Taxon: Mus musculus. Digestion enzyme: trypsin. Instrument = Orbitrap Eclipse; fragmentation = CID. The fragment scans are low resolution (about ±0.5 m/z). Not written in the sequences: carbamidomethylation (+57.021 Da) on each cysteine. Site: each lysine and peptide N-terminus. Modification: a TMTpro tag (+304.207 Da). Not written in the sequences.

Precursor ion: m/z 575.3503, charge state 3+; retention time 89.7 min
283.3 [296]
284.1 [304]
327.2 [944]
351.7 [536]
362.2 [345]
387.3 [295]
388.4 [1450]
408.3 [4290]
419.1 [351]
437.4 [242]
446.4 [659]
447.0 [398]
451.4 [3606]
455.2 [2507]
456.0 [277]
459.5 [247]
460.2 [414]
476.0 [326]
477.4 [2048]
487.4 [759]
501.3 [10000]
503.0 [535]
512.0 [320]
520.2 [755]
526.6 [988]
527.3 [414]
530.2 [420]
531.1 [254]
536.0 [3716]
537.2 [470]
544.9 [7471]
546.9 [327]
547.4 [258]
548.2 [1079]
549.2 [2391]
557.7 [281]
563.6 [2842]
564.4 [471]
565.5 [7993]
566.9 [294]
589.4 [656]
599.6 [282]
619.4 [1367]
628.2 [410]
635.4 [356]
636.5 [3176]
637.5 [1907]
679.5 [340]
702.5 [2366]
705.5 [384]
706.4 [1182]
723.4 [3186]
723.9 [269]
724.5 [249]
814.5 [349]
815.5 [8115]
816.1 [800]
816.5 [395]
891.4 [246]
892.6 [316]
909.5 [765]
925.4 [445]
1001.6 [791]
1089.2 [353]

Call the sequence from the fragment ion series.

The uncharged mass of the precursor at m/z 575.3503 (3+) is 1723.029 Da.

y series read C-terminus first; origin at water plus a proton (19.018):
y1 451.4: +432.4 = K(+304.21)
y2 565.5: +114.1 = N
y3 636.5: +71.0 = A
y4 723.4: +86.9 = S
y5 909.5: +186.1 = W
Delta (MH+ - last y): 814.5 = a gap, not read here

b series, read from the N-terminus, starting from a proton (1.007):
b1 362.2: +361.2 = G with the terminal +304.21
b3 589.4: +227.2 = a gap consistent with A + R, or L/I + N, or Q + V
b4 702.5: +113.1 = L/I
b5 815.5: +113.0 = L/I
b6 1001.6: +186.1 = W

These steps get as far as G[227.2]LLWSANK, leaving the gaps open. L is written for L/I.

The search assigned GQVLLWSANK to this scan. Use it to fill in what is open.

227.2 = QV (calculated 227.127)
Calculated mass 1723.028 Da; observed 1723.029 Da.

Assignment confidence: 99%
Annotation: b(1) (362.2); b(5) 2+ (408.3); y(1) (451.4); y(5) 2+ (455.2); b(6) 2+ (501.3); y(6) 2+ (512.0); b(7)-H2O 2+ (536.0); b(7) 2+ (544.9); y(2) (565.5); b(3) (589.4); y(3)-NH3 (619.4); y(3) (636.5); b(4) (702.5); y(4)-H2O (705.5); y(4)-NH3 (706.4); y(4) (723.4); b(5) (815.5); y(5) (909.5); b(6) (1001.6)